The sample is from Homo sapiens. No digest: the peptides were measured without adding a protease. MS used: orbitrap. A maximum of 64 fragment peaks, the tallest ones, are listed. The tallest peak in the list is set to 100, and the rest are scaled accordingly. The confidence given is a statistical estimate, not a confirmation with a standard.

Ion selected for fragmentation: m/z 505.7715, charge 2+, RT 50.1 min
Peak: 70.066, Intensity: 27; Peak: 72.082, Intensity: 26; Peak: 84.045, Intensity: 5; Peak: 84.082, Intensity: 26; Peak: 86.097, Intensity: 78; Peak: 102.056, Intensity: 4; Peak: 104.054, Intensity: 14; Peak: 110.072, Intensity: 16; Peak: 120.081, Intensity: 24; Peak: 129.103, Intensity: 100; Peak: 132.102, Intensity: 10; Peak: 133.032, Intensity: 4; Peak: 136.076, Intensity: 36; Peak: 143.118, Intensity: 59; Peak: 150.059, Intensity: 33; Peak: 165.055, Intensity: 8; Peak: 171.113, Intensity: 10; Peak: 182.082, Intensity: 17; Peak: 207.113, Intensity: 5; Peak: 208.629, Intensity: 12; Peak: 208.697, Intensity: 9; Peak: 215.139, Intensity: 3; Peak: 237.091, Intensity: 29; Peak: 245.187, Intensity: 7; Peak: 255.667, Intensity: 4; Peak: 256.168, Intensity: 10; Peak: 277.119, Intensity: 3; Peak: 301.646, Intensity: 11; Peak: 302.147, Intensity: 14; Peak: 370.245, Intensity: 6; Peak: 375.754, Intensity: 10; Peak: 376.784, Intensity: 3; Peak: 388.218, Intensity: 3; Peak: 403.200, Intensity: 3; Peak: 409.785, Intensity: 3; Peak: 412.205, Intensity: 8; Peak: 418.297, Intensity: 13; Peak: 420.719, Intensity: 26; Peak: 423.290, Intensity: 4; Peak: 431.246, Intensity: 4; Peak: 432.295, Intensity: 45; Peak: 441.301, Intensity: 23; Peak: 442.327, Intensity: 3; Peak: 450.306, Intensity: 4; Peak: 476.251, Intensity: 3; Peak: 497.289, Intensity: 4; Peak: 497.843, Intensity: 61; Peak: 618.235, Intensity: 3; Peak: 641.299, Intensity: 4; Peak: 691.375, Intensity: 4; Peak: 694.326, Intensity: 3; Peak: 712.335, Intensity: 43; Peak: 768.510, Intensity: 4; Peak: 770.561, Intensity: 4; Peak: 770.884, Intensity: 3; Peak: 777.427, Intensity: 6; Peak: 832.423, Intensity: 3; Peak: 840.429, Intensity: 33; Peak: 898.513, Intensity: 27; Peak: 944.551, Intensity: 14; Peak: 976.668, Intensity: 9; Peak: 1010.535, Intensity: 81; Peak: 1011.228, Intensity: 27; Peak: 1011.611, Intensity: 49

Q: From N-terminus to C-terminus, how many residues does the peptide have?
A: 9 amino acid residues.

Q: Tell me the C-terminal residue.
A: That is methionine (M).

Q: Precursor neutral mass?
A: The m/z less the proton mass (1.00728), all multiplied by 2, is 1009.528 Da.

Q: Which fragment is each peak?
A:
* 150.059 = y1
* 237.091 = y2
* 641.299 = y5
* 712.335 = y6
* 840.429 = y7
* 420.719 = y7++
* 171.113 = b2
* 370.245 = b4
* 431.246 = b8++
* 694.326 = y6-H2O
* 412.205 = y7-NH3++
* 143.118 = a2
* 1010.535 = p
* 476.251 = AKFE internal
* 84.045 = imm(E-H2O)
* 84.082 = imm(K-NH3)
* 86.097 = imm(L/I)
* 102.056 = imm(E)
* 104.054 = imm(M)
* 120.081 = imm(F)

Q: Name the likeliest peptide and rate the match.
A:
1. GLKAKFESM (98%)

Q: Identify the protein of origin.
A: Hematopoietic lineage cell-specific protein (HCLS1, P14317), residues 237 to 245.

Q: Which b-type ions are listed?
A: b2, b4 and b8.

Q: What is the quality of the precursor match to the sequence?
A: The calculated m/z is 505.7706, so the error is +1.8 ppm.

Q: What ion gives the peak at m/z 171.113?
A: Ion: b2. m/z: 171.113. Corresponds to the first 2 residues (GL), charge 1+.